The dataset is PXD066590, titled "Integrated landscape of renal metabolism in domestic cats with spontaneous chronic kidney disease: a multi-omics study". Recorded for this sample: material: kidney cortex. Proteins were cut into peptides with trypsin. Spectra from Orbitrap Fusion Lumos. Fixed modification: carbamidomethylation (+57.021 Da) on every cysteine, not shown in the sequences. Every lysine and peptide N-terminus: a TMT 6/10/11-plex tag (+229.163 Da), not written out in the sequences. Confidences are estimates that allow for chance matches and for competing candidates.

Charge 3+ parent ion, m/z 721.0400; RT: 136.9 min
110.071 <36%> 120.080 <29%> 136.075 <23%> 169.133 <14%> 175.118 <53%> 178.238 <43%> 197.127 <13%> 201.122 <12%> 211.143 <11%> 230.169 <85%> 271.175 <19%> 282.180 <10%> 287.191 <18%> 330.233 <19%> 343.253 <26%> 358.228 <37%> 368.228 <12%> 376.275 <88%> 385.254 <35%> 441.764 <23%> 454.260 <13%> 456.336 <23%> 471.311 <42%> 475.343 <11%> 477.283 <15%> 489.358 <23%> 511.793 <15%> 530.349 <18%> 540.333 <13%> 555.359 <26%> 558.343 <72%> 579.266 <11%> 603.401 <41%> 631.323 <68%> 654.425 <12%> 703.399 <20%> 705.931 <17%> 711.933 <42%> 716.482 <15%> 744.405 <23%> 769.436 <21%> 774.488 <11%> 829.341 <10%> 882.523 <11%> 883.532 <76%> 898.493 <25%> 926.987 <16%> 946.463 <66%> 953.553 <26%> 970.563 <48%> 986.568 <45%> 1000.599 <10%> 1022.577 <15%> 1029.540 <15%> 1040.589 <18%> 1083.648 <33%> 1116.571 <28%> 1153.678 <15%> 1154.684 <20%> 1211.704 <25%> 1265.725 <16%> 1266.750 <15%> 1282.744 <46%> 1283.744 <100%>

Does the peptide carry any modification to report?
No, there is none to report.

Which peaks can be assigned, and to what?
* 175.118 = y1 +R
* 385.254 = y3 +PL
* 555.359 = y5 +GI
* 654.425 = y6 +V
* 898.493 = y8 +DE
* 1029.540 = y9 +M
* 1116.571 = y10 +S
* 631.323 = b4
* 744.405 = b5 +L
* 946.463 = b7 +SD
* 271.175 = y2-NH3
* 368.228 = y3-NH3
* 230.169 = whole tag

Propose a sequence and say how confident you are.
SAQDLSDVSMDEVGIPLR (confidence 0.99)
Probable second peptide in the scan: GALSPGGLASLLR (2+), giving b2 358.228, b3 471.311, b4 558.343, b7 769.436, b8 882.523, y9 883.532, b9 953.553, y10 970.563, b10 1040.589, y11 1083.648, b11 1153.678, y12 1154.684, b12 1266.750